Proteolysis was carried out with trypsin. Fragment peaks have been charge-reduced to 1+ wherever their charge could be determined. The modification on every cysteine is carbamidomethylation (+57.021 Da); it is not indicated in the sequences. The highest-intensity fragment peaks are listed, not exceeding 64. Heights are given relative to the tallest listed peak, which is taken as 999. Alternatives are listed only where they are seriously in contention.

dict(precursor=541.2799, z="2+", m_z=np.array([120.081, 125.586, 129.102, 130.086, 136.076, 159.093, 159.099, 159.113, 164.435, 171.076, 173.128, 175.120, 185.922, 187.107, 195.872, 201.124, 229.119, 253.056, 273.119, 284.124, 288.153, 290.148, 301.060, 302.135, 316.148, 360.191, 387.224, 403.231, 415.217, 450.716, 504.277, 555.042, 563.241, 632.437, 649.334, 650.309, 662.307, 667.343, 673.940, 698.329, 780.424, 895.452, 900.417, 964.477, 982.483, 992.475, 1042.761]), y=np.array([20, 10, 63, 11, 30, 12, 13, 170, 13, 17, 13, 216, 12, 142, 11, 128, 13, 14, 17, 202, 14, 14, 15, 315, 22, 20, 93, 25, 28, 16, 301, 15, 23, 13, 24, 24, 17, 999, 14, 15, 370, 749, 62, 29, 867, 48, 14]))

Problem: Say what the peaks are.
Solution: y1 = 175.120; y2 = 290.148; y3 = 403.231; y4 = 504.277; y5 = 667.343; y6 = 780.424; y7 = 895.452; y8 = 982.483; b2 = 187.107; b3 = 302.135; b4 = 415.217; y2-NH3 = 273.119; y5-H2O = 649.334; y5-NH3 = 650.309; y8-H2O = 964.477; b3-H2O = 284.124; a2 = 159.113; a4 = 387.224; int(DI-CO) = 201.124; int(DI) = 229.119; int(SDI) = 316.148; immonium Y = 136.076

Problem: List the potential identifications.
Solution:
1. VSDIYTLDR (0.99)

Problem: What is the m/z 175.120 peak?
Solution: m/z: 175.120 | Ion: y1 | Description: the last residue (R), charge 1+

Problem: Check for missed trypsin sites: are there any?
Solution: Count: 0.

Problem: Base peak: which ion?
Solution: m/z 667.343 is due to y5, that is, the last 5 residues (YTLDR), charge 1+.